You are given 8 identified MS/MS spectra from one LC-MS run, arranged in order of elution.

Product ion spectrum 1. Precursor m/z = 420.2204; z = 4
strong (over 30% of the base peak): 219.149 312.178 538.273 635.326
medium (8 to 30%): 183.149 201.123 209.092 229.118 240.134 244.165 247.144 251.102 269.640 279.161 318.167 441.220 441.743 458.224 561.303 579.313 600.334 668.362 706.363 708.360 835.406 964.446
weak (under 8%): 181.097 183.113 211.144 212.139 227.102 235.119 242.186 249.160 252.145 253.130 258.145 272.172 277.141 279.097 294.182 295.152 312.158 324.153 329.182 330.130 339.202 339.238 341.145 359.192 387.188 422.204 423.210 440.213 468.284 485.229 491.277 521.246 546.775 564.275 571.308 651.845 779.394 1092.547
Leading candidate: FVEPIKEEAPPEHR (99%)
Formula: C76H116N20O23 | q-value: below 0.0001 | Organism: Chlorobaculum tepidum | Precursor neutral mass: 1676.852 Da
Matched peaks:
y2 312.178
y3 441.220
y4 538.273
y4^2 269.640
y5 635.326
y5^2 318.167
y6 706.363
y7 835.406
y8 964.446
y9 1092.547
y9^2 546.775
y11^2 651.845
b2 247.144
y2-NH3 295.152
y3-H2O 423.210
y4-NH3 521.246
a2 219.149
int PI-CO 183.149
int VE-CO 201.123
int EP-H2O 209.092
int PI 211.144
int EP 227.102
int VE 229.118
int KE-H2O 240.134
int IK 242.186
int KE 258.145
int PPE 324.153
int EEA 330.130
int PIK 339.238
int KEE 387.188
int KEEA 458.224
int EPIK 468.284
int PIKEEA 668.362

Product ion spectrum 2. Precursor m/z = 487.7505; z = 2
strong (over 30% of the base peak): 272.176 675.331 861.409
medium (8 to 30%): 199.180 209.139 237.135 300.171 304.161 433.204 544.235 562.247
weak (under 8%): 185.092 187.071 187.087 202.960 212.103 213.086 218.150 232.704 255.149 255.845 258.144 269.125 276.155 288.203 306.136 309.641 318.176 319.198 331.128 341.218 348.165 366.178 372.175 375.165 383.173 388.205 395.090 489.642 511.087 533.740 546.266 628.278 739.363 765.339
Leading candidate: IWIEEER (99%)
Formula: C44H67N11O14 | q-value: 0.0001 | Organism: Chlorobaculum tepidum | Precursor neutral mass: 973.486 Da
Matched peaks:
y2 304.161
y3 433.204
y4 562.247
y5 675.331
y6 861.409
b2 300.171
y4-H2O 544.235
a2 272.176
int IEE 372.175

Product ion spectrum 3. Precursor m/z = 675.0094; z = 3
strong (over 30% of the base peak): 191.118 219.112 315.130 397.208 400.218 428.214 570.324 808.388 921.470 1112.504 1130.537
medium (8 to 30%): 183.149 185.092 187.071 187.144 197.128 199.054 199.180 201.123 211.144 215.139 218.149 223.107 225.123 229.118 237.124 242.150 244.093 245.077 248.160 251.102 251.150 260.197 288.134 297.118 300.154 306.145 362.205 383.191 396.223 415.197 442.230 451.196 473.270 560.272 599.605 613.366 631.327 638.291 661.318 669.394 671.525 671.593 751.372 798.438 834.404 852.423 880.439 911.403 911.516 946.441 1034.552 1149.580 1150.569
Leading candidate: IHSGEGGLTMEIEVPPTGAK (99%)
Formula: C87H143N23O30S | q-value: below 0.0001 | Organism: Chlorobaculum tepidum | Precursor neutral mass: 2022.006 Da
Matched peaks:
y2 218.149
y5 473.270
y6 570.324
y7 669.394
y8 798.438
y9 911.516
b2 251.150
b7 638.291
b8 751.372
b9 852.423
b11 1112.504
y2-NH3 201.123
b9-H2O 834.404
int GEG 244.093

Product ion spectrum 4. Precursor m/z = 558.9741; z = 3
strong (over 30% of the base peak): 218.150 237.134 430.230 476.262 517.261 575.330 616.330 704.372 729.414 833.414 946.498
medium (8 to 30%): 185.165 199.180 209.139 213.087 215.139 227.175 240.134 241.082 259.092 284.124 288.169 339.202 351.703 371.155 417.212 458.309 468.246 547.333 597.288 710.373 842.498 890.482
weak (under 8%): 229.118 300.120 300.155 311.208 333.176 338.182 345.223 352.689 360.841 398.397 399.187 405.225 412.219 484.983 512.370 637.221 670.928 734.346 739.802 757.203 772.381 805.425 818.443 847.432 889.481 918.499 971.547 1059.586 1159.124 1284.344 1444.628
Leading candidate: HVPAAVEEIIVSPDAK (99%)
Formula: C75H123N19O24 | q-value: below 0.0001 | Organism: Chlorobaculum tepidum | Precursor neutral mass: 1673.900 Da
Matched peaks:
y2 218.150
y3 333.176
y4 430.230
y5 517.261
y6 616.330
y7 729.414
y8 842.498
y9 971.547
b2 237.134
b4 405.225
b5 476.262
b6 575.330
b6^2 288.169
b7 704.372
b7^2 352.689
b8 833.414
b8^2 417.212
b9 946.498
b10 1059.586
y4-H2O 412.219
y6-NH3^2 300.155
a2 209.139
a6 547.333
a8 805.425
a9 918.499
int II-CO 199.180
int PD 213.087
int II 227.175
int VE 229.118
int PAA 240.134
int EE-H2O 241.082
int EE 259.092
int PDA 284.124
int SPD 300.120
int VPAA 339.202
int SPDA 371.155
int VSPD 399.187
int PAAVE 468.246
int PAAVEE 597.288

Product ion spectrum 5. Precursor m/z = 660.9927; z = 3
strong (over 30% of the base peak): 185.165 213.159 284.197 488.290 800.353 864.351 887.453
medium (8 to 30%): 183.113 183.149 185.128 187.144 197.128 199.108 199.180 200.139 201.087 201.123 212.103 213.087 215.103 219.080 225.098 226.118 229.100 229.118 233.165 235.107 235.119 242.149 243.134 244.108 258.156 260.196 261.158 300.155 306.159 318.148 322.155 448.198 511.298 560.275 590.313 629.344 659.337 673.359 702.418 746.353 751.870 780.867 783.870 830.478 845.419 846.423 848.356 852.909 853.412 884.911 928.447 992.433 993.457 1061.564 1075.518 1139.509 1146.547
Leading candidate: VIAMWGLAFKPNTDDM[+15.9949]R (90%)
Formula: C88H137N23O25S2 | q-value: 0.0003 | Organism: Chlorobaculum tepidum | Precursor neutral mass: 1979.956 Da
Matched peaks:
y2 322.155
y7 864.351
y9 1139.509
y13^2 783.870
y15^2 884.911
b2 213.159
b3 284.197
y2-CH4SO 258.156
y7-CH4SO 800.353
y8-CH4SO 928.447
y9-CH4SO 1075.518
y10-CH4SO 1146.547
y13-CH4SO^2 751.870
y15-CH4SO^2 852.909
a2 185.165
int GLA 242.149
y15-CH4SO^2+i 853.412

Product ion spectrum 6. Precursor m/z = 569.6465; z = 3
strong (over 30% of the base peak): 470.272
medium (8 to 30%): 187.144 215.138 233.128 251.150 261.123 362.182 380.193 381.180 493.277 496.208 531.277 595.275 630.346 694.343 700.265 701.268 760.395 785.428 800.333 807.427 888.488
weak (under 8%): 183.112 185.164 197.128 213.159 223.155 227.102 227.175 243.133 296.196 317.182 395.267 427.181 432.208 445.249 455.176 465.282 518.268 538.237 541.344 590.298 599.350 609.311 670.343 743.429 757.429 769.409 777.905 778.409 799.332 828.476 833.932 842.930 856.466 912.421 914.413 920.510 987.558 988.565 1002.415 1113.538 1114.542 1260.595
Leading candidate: TLTAVDSVILVVDSM[+15.9949]K (90%)
Formula: C74H131N17O26S | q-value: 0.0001 | Organism: Chlorobaculum tepidum | Precursor neutral mass: 1705.918 Da
Matched peaks:
y3 381.180
y4 496.208
y5 595.275
y6 694.343
y7 807.427
y8 920.510
b2 215.138
y3-CH4SO 317.182
y4-CH4SO 432.208
y5-CH4SO 531.277
y6-CH4SO 630.346
y7-CH4SO 743.429
b2-H2O 197.128
b7-H2O 670.343
b8-H2O 769.409
a2 187.144

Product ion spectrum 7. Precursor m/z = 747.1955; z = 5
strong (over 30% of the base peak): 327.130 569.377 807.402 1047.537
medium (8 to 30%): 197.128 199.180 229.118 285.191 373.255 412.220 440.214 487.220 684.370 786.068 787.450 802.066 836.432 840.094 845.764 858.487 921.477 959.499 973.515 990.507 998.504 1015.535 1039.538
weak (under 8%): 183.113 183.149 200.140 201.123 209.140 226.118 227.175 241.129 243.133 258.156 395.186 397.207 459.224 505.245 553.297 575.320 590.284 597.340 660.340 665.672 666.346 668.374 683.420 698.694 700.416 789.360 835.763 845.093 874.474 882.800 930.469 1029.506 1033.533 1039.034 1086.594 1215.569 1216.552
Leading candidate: TRPELAM[+15.9949]VDSDKGITNLHVPNDIIIDASMPVVVR (90%)
Formula: C161H271N45O52S2 | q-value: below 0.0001 | Organism: Chlorobaculum tepidum | Precursor neutral mass: 3730.941 Da
Matched peaks:
y3 373.255
y5 569.377
y5^2 285.191
y6 700.416
y7 787.450
y8 858.487
y9 973.515
y10 1086.594
b2 258.156
b5 597.340
b6 668.374
b9 1029.506
b18^3 665.672
b19^2 1047.537
b19^3 698.694
b22^3 807.402
b23^3 845.093
b24^3 882.800
b2-NH3 241.129
b19-NH3^2 1039.034
int VP 197.128
int II-CO 199.180
int DI-CO 201.123
int II 227.175
int DI 229.118
int EL 243.133
int PND 327.130
int PNDI 440.214
int PNDII 553.297
b19-NH3^2+i 1039.538

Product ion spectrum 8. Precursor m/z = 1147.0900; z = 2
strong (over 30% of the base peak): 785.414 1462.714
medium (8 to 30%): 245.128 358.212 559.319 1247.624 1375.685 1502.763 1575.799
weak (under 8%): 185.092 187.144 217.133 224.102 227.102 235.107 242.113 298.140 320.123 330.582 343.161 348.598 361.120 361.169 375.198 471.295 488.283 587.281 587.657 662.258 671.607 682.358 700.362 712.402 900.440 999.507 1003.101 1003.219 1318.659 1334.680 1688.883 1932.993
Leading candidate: GTTTPFLLSGATFVDPEALAER (99%)
Formula: C103H161N25O34 | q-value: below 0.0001 | Organism: Chlorobaculum tepidum | Precursor neutral mass: 2292.165 Da
Matched peaks:
y3 375.198
y4 488.283
y5 559.319
y7 785.414
y8 900.440
y9 999.507
y11 1247.624
y12 1318.659
y13 1375.685
y14 1462.714
y15 1575.799
y16 1688.883
y18 1932.993
b4 361.169
b3-H2O 242.113
b4-H2O 343.161
b6-H2O 587.281
b7-H2O 700.362
int PF-CO 217.133
int PE 227.102
int PF 245.128
int PEA 298.140
int PFL 358.212
int PFLL 471.295

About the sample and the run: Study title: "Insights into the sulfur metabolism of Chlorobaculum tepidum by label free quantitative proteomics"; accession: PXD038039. The biological material was derived from Chlorobaculum tepidum TLS. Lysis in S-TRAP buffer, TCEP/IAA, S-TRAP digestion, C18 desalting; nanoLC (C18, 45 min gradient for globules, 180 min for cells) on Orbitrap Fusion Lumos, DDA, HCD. Recorded for this sample: material: whole cell lysate; time: 20 hours post incubation. Digestion protease: trypsin. These are HCD spectra.